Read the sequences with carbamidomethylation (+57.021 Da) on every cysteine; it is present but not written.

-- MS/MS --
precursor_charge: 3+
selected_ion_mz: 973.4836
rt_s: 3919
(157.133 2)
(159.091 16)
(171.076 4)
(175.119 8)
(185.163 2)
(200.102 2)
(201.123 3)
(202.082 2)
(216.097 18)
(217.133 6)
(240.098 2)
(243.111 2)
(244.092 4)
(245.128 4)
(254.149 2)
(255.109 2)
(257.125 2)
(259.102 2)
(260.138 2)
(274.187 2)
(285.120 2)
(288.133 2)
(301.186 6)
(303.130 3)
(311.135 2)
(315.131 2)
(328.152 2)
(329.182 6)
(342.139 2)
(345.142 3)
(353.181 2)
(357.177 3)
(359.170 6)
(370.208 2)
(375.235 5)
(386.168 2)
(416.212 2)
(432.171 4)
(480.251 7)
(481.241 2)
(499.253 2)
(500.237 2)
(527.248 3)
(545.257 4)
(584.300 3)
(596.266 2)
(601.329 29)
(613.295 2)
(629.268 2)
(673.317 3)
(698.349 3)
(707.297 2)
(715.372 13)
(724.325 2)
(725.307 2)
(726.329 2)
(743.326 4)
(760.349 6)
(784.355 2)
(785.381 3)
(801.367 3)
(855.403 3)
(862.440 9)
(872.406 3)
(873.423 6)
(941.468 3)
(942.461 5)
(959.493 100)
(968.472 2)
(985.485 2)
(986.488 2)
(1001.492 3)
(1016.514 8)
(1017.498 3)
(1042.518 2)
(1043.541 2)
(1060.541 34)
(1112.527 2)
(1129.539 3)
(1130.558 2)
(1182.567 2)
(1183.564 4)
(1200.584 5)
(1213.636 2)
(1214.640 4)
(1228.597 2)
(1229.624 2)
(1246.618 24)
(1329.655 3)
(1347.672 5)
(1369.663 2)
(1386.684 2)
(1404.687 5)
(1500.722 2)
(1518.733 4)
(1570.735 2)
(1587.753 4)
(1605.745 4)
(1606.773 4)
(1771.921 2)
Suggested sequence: none found
Precursor neutral mass: 2917.429 Da

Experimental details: The sample: organism: Meandrina meandrites; material: coral nubbin (tissue with skeleton). Proteolysis was carried out with trypsin. The peptides were measured on Orbitrap Fusion Lumos.